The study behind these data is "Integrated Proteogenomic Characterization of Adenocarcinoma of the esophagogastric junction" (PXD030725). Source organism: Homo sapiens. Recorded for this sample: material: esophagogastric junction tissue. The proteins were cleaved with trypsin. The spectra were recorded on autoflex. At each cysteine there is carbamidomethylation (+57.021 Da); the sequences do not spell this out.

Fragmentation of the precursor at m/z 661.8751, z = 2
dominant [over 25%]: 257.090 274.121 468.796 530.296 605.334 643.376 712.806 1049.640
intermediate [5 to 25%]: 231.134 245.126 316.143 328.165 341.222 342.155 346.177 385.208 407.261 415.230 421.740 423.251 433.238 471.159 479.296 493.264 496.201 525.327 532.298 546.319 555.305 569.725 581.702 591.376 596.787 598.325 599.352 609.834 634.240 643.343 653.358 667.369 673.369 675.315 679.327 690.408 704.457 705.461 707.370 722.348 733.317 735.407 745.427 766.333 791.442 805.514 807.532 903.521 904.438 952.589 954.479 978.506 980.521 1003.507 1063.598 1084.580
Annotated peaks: y3+ +FLK at 407.261 | y5+ +AI at 591.376 | y6+ +I at 704.457 | y7+ +T at 805.514 | y8+ +F at 952.589 | y9+ +P at 1049.640 | y9++ at 525.327 | y10++ +C at 605.334 | b2+ +IC at 274.121 | parent-NH3++ at 653.358 | PFT-H2O internal at 328.165 | PFT internal at 346.177 | PFTIA internal at 530.296 | PFTIAI internal at 643.376
Candidates, best first:
- ICPFTIAIFLK 0.99
Modified residues: only the fixed ones; Monoisotopic mass: 1321.7468 Da; Intensity explained: 35%; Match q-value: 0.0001; Order not fixed by the main ion series: A7-I8, F9-K11